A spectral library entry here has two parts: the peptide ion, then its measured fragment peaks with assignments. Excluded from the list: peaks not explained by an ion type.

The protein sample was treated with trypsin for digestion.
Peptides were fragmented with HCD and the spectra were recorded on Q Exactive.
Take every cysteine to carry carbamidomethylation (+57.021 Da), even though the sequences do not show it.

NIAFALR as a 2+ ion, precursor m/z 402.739
86.097;357 (immonium L/I), 87.056;32 (a1), 120.081;42 (immonium F), 158.092;14 (y1-NH3), 175.118;117 (y1)
200.138;999 (a2), 228.133;172 (b2), 271.176;32 (a3), 288.203;44 (y2), 290.150;35 (int. AFA)
299.172;42 (b3), 359.239;72 (y3), 506.307;220 (y4), 577.343;811 (y5), 690.425;13 (y6)
Confidence: 99%